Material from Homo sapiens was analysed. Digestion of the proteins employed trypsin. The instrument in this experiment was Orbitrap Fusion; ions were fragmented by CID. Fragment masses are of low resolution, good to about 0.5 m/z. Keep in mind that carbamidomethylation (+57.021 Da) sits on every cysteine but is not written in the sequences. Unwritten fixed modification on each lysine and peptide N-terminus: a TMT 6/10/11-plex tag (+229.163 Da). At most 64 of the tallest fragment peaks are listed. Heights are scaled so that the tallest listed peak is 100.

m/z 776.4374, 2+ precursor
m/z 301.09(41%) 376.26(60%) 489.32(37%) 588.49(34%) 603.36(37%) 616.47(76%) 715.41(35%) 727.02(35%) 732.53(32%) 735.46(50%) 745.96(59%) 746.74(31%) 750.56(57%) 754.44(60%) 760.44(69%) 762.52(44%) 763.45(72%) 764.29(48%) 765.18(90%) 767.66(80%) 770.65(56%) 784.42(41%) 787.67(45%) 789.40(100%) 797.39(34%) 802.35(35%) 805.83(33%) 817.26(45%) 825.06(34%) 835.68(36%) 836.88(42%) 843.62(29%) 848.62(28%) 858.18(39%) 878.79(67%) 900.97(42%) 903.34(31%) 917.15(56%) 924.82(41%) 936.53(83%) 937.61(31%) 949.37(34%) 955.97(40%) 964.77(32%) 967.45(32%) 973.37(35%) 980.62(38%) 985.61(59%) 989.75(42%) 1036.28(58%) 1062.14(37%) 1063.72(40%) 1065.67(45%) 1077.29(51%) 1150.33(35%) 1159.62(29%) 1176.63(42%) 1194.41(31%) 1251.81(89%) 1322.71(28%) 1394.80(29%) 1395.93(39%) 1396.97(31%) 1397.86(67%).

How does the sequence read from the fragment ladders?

Since the precursor at m/z 776.4374 has charge 2+, its neutral mass is 1550.860 Da.

The y-ion series, read from the C-terminus, with a start of 19.018 (water plus a proton):
y1 376.26: +357.24 = K(+229.16)
y2 489.32: +113.06 = L/I
y3 603.36: +114.04 = N
y4 789.40: +186.04 = W
y5 936.53: +147.13 = F
y6 1065.67: +129.14 = E
y7 1251.81: +186.14 = W
Going from the last y ion to the whole peptide (MH+): 300.06 = A with the terminal +229.16

The b series goes from the N-terminus, and its starting value is a proton (1.007):
b1 301.09: +300.08 = A with the terminal +229.16
b3 616.47: +315.38 = possibly E + W
b4 763.45: +146.98 = F
b? 1176.63: +413.18 = a gap, left open
Between the last b ion and the whole peptide (MH+ - H2O): 357.23 = K(+229.16)

The matched peptide reads AWEFWNLK and has a calculated mass of 1550.865 Da. The masses do not tell L from I, so that choice is not read from the ladders.

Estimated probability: 0.99
Labelled peaks: 789.40: y4, 1251.81: y7, 936.53: y5, 767.66: parent-H2O++, 616.47: b3, 763.45: b4, 376.26: y1, 1065.67: y6, 1176.63: b7, 301.09: b1, 603.36: y3, 489.32: y2, 588.49: a3, 937.61: y5 iso1, 1159.62: b7-NH3